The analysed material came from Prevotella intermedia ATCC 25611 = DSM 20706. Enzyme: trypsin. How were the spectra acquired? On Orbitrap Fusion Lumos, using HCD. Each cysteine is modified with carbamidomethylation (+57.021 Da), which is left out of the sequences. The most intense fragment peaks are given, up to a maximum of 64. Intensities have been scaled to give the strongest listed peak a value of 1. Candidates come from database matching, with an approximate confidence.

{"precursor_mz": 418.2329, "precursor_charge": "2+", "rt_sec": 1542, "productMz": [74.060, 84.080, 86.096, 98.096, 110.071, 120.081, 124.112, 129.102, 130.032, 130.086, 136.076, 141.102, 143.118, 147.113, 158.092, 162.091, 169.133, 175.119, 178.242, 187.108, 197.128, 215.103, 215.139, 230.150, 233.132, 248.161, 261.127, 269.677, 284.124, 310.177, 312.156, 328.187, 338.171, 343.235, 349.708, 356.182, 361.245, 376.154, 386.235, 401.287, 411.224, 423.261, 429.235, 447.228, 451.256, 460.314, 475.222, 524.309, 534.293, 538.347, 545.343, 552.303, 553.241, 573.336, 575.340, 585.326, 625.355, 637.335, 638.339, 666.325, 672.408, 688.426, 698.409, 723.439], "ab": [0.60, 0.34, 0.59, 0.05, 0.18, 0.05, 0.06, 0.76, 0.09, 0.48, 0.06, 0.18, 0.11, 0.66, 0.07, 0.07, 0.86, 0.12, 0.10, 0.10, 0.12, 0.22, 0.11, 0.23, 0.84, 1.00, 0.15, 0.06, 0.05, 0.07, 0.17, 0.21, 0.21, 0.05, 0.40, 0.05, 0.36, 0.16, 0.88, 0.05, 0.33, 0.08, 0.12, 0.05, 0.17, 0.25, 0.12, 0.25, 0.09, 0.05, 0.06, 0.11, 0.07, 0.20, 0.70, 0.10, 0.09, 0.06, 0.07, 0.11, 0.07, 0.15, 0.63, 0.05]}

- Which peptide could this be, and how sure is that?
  {"M[+15.9949]IDVITK": 0.99}

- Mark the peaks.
  248.161 is y2 | 386.235 is precursor-64^2 | 233.132 is a2 | 129.102 is y1-18 | 575.340 is y5 | 147.113 is y1 | 74.060 is immonium T | 86.096 is immonium L/I | 130.086 is y1-17 | 361.245 is y3 | 84.080 is immonium K-17 | 411.224 is b4-64 | 460.314 is y4 | 524.309 is b5-64 | 230.150 is y2-18 | 328.187 is internal IDV | 312.156 is b3-64 | 376.154 is b3 | 688.426 is y6 | 261.127 is b2 | 429.235 is internal DVIT | 475.222 is b4 | 197.128 is b2-64 | 625.355 is b6-64 | 447.228 is a4 | 343.235 is y3-18

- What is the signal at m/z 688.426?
  Assignment for m/z 688.426: y6, i.e. the last 6 residues (IDVITK), charge 1+.

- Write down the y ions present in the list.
  y1, y2, y3, y4, y5 and y6.